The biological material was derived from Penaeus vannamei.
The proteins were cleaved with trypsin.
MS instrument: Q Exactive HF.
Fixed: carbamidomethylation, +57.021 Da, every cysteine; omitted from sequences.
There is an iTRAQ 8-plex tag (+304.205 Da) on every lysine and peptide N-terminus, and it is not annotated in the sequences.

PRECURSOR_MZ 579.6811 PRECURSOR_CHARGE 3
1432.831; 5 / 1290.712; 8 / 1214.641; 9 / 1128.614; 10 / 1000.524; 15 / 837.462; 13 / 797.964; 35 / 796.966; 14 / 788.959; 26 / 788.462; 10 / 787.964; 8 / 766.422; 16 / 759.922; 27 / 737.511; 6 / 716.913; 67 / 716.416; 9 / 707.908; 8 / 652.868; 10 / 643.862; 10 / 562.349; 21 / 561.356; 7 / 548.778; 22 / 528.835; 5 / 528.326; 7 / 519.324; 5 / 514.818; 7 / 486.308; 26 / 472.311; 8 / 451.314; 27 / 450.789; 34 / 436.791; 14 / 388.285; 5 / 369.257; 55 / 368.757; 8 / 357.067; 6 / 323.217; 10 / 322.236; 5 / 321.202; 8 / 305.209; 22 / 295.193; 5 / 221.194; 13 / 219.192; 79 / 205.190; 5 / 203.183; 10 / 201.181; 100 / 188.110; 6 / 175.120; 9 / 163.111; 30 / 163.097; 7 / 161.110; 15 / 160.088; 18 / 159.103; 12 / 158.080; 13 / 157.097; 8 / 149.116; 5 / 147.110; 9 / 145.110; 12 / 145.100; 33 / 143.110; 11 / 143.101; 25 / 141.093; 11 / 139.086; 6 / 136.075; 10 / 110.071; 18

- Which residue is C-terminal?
  K = lysine.

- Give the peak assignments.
  136.08 immonium Y; 305.21 cleaved tag; 369.26 b1++; 450.79 b2++; 451.31 y1; 486.31 b3++; 514.82 b4++; 562.35 y2-H2O; 643.86 b6++; 737.51 b1; 766.42 y4; 837.46 y5; 1000.52 y6

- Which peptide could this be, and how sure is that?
  - KYAGEEK 0.95

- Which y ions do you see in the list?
  y1, y4, y5 and y6.